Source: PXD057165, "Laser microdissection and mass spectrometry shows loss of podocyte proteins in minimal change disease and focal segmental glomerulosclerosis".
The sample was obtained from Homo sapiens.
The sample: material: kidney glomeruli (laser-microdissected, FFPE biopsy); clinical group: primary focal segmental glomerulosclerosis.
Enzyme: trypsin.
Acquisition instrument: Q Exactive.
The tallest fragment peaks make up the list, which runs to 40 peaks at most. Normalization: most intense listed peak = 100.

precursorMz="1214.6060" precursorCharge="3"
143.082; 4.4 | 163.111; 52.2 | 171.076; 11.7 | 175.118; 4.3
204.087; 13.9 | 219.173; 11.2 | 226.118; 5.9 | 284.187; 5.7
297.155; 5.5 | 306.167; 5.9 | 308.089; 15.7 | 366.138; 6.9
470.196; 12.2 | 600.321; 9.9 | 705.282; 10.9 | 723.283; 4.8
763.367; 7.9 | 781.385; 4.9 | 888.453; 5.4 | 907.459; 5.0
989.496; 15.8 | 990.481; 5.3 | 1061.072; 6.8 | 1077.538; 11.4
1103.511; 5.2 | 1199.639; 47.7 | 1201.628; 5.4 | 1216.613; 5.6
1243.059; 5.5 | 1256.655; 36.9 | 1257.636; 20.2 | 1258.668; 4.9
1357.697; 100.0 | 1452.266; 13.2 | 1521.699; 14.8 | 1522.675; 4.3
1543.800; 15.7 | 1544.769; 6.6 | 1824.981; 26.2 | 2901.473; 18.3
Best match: TSAGSYSSPPPAPYSAPQAPALSVTGPITANSEQIAR
How sure: 90%
Mods: none
Theoretical neutral mass: 3640.8009 Da
Error: -1.3 ppm
Cleavages seen: 11 of 36
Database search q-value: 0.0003
Organism: Homo sapiens
Measured neutral mass: 3640.796 Da
Peak labels: b2-H2O 171.076, y1 175.118, int(PQ) 226.118, int(APQ) 297.155, y11++ 600.321, b8-H2O 723.283, y8 888.453, y9 989.496, y21++ 1061.072, b12 1103.511, y11 1199.639, y12 1256.655, y13 1357.697, b16 1521.699, y15 1543.800, y18 1824.981, y29 2901.473